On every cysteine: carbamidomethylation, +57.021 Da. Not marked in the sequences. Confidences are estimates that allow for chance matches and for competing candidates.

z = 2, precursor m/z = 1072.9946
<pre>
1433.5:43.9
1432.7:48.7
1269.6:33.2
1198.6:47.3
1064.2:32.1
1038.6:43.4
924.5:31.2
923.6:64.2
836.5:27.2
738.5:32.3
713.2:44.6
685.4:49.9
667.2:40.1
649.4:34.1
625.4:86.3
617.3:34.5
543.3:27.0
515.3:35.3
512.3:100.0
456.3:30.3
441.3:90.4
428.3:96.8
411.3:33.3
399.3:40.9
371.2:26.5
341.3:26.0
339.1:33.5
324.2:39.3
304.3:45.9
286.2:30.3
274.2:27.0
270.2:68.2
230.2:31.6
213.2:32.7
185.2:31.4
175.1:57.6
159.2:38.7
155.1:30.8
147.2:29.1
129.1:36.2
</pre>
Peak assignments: 155.1 = b2, 159.2 = imm W, 175.1 = y1, 270.2 = b3, 304.3 = y2, 441.3 = y3, 456.3 = b4, 512.3 = y4, 515.3 = a5, 543.3 = b5, 625.4 = y5, 685.4 = a7, 738.5 = y6, 836.5 = y15-H2O++, 923.6 = y8, 924.5 = y8 13C, 1038.6 = y9, 1064.2 = prec-H2O++, 1198.6 = y10, 1269.6 = y11, 1432.7 = y12
Match: GPDWSGIYACDNAILAHER (prob. 0.99)
Mods: only the fixed ones
Molecular formula: C93H137N27O30S
Calculated monoisotopic mass: 2143.9745 Da
Matched intensity: 59%
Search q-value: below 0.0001

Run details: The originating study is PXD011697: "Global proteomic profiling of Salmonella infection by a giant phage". The sample material stems from Salmonella phage SPN3US. Conditions of this sample: material: cells; medium: M9CA medium with glucose. Protease used: trypsin. The mass spectrometer was Orbitrap Fusion Lumos. Fragment masses are of low resolution, good to about 0.5 m/z.